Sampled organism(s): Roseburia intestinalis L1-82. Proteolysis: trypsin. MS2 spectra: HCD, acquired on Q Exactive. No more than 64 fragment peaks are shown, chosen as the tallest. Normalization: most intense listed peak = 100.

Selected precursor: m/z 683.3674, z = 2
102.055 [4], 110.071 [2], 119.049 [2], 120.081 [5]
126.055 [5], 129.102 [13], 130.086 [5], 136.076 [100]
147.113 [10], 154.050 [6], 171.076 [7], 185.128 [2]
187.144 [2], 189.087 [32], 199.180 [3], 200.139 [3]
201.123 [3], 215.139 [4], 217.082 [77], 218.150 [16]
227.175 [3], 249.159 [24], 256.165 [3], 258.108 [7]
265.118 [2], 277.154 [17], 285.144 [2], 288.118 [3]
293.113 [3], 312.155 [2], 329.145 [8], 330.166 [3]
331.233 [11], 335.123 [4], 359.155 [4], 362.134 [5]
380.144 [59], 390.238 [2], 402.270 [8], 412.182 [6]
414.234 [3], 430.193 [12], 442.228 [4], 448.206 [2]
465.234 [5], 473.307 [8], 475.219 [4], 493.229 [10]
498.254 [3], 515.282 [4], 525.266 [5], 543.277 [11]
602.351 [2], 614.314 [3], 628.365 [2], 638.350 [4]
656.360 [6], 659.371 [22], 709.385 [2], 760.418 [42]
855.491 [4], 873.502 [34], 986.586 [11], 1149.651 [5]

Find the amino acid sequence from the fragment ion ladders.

Precursor record: m/z 683.3674 | charge 2+ | neutral mass 1364.720 Da.

From the C-terminus, the y series, with water plus one proton (19.018) as its origin:
y1 147.113: +128.095 = K
y2 218.150: +71.037 = A
y3 331.233: +113.083 = L/I
y4 402.270: +71.037 = A
y5 473.307: +71.037 = A
y6 602.351: +129.044 = E
y7 659.371: +57.020 = G
y8 760.418: +101.047 = T
y9 873.502: +113.084 = L/I
y10 986.586: +113.084 = L/I
y11 1149.651: +163.065 = Y
The whole peptide (MH+) lies 216.08 above the last y ion, matching maybe D + T, or E + S; order not shown

b series, N-terminal end first, starting from the mass of a proton (1.007):
b2 217.082: +216.075 = maybe D + T, or E + S; order not shown
b3 380.144: +163.062 = Y
b4 493.229: +113.085 = L/I

What the steps support is [gap 216.075]YLLTGEAALAK; they leave the rest open. Mass does not tell L from I, so L stands for either.

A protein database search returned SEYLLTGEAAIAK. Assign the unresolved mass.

216.075 Da is SE, whose residues add up to 216.075.
Peptide mass: 1364.719 Da (calculated).

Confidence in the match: high, 99%
Peaks accounted for: 102.055 (imm. E); 129.102 (y1-H2O); 130.086 (y1-NH3); 136.076 (imm. Y); 147.113 (y1); 185.128 (internal AI); 187.144 (internal LT-CO); 189.087 (a2); 199.180 (internal LL-CO); 200.139 (y2-H2O); 201.123 (y2-NH3); 215.139 (internal LT); 217.082 (b2); 218.150 (y2); 227.175 (internal LL); 249.159 (internal YL-CO); 256.165 (internal AAI); 258.108 (internal GEA); 265.118 (internal EY-CO); 277.154 (internal YL); 288.118 (internal TGE); 293.113 (internal EY); 329.145 (internal GEAA); 331.233 (y3); 359.155 (internal TGEA); 362.134 (b3-H2O); 380.144 (b3); 390.238 (internal YLL); 402.270 (y4); 465.234 (a4); 473.307 (y5); 475.219 (b4-H2O); 493.229 (b4); 602.351 (y6); 659.371 (y7); 760.418 (y8); 855.491 (y9-H2O); 873.502 (y9); 986.586 (y10); 1149.651 (y11)